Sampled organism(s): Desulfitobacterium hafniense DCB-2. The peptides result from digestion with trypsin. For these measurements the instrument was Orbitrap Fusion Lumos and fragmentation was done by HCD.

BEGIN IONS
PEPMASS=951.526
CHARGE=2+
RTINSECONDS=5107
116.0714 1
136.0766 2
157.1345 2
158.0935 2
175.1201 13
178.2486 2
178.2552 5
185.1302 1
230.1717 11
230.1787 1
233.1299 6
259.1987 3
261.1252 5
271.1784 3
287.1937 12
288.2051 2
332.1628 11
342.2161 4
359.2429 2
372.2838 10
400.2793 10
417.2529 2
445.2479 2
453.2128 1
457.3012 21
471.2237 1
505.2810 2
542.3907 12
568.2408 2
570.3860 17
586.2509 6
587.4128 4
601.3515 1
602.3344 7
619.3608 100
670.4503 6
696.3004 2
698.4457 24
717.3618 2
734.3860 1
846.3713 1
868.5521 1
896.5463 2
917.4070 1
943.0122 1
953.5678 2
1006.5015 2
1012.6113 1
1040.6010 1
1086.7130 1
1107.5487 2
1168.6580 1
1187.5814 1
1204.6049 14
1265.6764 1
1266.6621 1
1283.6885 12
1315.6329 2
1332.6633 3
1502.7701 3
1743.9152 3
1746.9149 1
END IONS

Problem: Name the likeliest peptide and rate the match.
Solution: (tmt)-GIGIQPTGSQDPYALR
P(correct): 99%

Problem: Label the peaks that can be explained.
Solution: 136.0766: immonium Y | 157.1345: internal AL-28 | 158.0935: y1-17 | 175.1201: y1 | 185.1302: internal AL | 230.1717: cleaved tag | 233.1299: internal PY-28 | 259.1987: a1 | 261.1252: internal PY | 271.1784: y2-17 | 287.1937: b1 | 288.2051: y2 | 332.1628: internal PYA | 342.2161: y3-17 | 359.2429: y3 | 372.2838: a2 | 400.2793: b2 | 445.2479: internal PYAL | 457.3012: b3 | 471.2237: internal PTGSQ | 505.2810: y4-17 | 542.3907: a4 | 570.3860: b4 | 586.2509: internal PTGSQD | 602.3344: y5-17 | 619.3608: y5 | 670.4503: a5 | 698.4457: b5 | 717.3618: y6-17 | 734.3860: y6 | 868.5521: a7 | 896.5463: b7 | 943.0122: prec-17(2+) | 953.5678: b8 | 1006.5015: y9 | 1012.6113: a9 | 1040.6010: b9 | 1107.5487: y10 | 1168.6580: b10 | 1187.5814: y11-17 | 1204.6049: y11 | 1265.6764: b11-18 | 1266.6621: b11-17 | 1283.6885: b11 | 1315.6329: y12-17 | 1332.6633: y12 | 1502.7701: y14